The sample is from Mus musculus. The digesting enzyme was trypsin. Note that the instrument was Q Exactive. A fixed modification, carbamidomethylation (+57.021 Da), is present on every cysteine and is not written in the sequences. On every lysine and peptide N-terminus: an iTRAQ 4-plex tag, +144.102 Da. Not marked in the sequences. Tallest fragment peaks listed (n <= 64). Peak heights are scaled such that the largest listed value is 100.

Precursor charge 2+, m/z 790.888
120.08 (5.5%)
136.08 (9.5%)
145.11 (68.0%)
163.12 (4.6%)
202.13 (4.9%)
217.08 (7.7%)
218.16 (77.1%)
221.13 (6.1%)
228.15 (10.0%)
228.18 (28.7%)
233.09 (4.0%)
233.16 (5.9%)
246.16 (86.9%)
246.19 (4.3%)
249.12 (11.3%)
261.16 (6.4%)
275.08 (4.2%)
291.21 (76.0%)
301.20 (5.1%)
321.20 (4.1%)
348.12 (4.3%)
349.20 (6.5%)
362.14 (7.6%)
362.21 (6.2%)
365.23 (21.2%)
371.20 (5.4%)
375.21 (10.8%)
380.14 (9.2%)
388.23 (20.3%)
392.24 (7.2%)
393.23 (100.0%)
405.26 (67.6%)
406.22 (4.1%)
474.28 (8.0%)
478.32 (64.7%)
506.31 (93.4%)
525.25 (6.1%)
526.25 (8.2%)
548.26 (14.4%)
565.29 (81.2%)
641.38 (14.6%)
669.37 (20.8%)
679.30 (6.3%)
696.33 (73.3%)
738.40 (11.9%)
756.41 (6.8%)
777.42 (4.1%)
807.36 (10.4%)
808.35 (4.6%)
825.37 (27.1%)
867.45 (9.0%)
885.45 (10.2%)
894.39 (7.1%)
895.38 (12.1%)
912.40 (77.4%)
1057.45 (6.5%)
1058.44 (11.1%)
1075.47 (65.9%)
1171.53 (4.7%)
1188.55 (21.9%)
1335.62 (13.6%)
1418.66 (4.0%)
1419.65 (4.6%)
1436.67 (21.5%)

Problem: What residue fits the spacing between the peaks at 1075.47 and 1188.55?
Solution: A difference of 113.08 is observed; it matches leucine or isoleucine (L/I), residue mass 113.08.

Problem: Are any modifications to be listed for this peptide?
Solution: Negative.

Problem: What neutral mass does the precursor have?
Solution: 1579.761 Da, calculated as (m/z − 1.00728) × 2.

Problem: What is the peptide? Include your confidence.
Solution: TFLYSEMCNK
Chance of being right: 0.99

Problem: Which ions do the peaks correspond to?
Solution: 291.21 = y1 +K | 405.26 = y2 +N | 565.29 = y3 +C | 696.33 = y4 +M | 825.37 = y5 +E | 912.40 = y6 +S | 1075.47 = y7 +Y | 1188.55 = y8 +L | 1335.62 = y9 +F | 246.16 = b1 +T | 393.23 = b2 +F | 506.31 = b3 +L | 669.37 = b4 +Y | 756.41 = b5 +S | 885.45 = b6 +E | 388.23 = y2-NH3 | 548.26 = y3-NH3 | 679.30 = y4-NH3 | 807.36 = y5-H2O | 808.35 = y5-NH3 | 894.39 = y6-H2O | 895.38 = y6-NH3 | 1057.45 = y7-H2O | 1058.44 = y7-NH3 | 1171.53 = y8-NH3 | 375.21 = b2-H2O | 738.40 = b5-H2O | 218.16 = a1 | 365.23 = a2 | 478.32 = a3 | 641.38 = a4 | 217.08 = internal SE | 233.16 = internal FL-CO | 261.16 = internal FL | 275.08 = internal CN | 348.12 = internal SEM | 362.14 = internal YSE-H2O | 380.14 = internal YSE | 120.08 = immonium F | 136.08 = immonium Y | 145.11 = whole tag

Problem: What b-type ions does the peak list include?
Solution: b1, b2, b3, b4, b5 and b6.